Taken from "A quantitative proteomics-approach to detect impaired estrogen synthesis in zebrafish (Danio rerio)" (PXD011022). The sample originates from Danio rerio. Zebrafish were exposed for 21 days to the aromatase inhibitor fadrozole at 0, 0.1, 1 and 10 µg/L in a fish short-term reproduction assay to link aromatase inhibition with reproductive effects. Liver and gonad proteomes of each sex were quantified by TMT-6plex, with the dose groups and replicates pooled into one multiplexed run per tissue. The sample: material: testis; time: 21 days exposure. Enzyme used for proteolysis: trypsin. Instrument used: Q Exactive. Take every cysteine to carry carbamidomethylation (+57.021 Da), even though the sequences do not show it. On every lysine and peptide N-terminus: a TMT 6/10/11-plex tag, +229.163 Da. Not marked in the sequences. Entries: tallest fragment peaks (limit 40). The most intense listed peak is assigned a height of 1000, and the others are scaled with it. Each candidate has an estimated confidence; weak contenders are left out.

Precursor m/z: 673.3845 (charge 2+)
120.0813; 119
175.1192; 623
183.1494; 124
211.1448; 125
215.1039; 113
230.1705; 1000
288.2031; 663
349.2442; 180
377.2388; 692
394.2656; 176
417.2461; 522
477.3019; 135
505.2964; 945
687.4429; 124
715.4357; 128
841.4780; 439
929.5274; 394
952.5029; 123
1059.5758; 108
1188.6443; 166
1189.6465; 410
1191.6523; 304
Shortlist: {"FQPIVDELR": "99%"}
Modified residues: only the fixed ones; Formula: C59[13C]4H101N14[15N]O17; Calculated monoisotopic mass: 1344.7604 Da; Precursor error: -4.5 ppm; Share of listed intensity explained: 85%
Ions assigned:
imm F: 120.0813
y1: 175.1192
PI-CO internal: 183.1494
PI internal: 211.1448
VD internal: 215.1039
intact tag: 230.1705
y2: 288.2031
a1: 349.2442
b1: 377.2388
y3: 417.2461
a2: 477.3019
b2: 505.2964
a4: 687.4429
b4: 715.4357
y7: 841.4780
b6: 929.5274
y8-NH3: 952.5029